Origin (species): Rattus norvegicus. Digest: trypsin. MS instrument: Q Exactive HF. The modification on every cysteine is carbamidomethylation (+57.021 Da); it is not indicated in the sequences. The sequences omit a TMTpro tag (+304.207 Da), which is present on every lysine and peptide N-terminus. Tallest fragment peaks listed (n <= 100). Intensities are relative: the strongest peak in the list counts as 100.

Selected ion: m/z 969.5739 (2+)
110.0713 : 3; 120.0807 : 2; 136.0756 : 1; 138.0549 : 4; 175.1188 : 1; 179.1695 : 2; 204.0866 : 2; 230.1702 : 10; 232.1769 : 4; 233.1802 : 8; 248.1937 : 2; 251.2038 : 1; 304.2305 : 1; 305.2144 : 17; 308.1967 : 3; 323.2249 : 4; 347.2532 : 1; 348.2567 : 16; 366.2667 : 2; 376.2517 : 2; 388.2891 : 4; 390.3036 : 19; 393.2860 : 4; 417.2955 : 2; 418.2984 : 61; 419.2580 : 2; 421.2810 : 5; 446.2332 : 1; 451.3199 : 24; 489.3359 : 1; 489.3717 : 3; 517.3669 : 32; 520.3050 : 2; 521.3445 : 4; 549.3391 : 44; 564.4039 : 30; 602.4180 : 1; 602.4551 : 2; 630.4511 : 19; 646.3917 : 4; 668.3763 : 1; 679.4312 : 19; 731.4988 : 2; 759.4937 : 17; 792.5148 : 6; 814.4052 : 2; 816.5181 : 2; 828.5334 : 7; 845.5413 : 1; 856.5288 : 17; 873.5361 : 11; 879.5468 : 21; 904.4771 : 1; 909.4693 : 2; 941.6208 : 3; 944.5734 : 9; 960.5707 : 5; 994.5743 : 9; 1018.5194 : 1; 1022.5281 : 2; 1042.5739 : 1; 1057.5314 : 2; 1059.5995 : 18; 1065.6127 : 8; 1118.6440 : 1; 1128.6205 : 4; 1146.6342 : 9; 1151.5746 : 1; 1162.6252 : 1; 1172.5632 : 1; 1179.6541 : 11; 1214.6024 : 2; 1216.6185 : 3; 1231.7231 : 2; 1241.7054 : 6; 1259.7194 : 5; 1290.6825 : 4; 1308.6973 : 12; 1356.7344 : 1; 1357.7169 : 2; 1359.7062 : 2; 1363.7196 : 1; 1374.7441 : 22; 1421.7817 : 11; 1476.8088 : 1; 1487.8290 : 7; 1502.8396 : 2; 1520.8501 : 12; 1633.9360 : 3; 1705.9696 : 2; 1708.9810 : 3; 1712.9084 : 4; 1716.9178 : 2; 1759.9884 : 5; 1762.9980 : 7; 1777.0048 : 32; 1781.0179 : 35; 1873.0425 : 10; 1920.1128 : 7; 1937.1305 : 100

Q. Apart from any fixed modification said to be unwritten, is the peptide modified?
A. None.

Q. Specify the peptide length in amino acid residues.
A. 12 residues.

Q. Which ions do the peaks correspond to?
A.
m/z 451.32: y1 +K
m/z 564.40: y2 +L
m/z 679.43: y3 +D
m/z 792.51: y4 +I
m/z 879.55: y5 +S
m/z 994.57: y6 +D
m/z 1065.61: y7 +A
m/z 1179.65: y8 +N
m/z 1308.70: y9 +E
m/z 1421.78: y10 +I
m/z 1520.85: y11 +V
m/z 418.30: b1 +I
m/z 517.37: b2 +V
m/z 630.45: b3 +I
m/z 759.49: b4 +E
m/z 873.54: b5 +N
m/z 944.57: b6 +A
m/z 1059.60: b7 +D
m/z 1146.63: b8 +S
m/z 1259.72: b9 +I
m/z 1374.74: b10 +D
m/z 1487.83: b11 +L
m/z 1162.63: y8-NH3
m/z 1290.68: y9-H2O
m/z 1502.84: y11-H2O
m/z 1042.57: b7-NH3
m/z 1128.62: b8-H2O
m/z 1241.71: b9-H2O
m/z 1356.73: b10-H2O
m/z 1357.72: b10-NH3
m/z 390.30: a1
m/z 489.37: a2
m/z 602.46: a3
m/z 731.50: a4
m/z 845.54: a5
m/z 1118.64: a8
m/z 1231.72: a9
m/z 960.57: precursor-H2O++
m/z 305.21: intact tag

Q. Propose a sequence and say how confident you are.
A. IVIENADSIDLK
Estimated probability: 99%
Could also be: -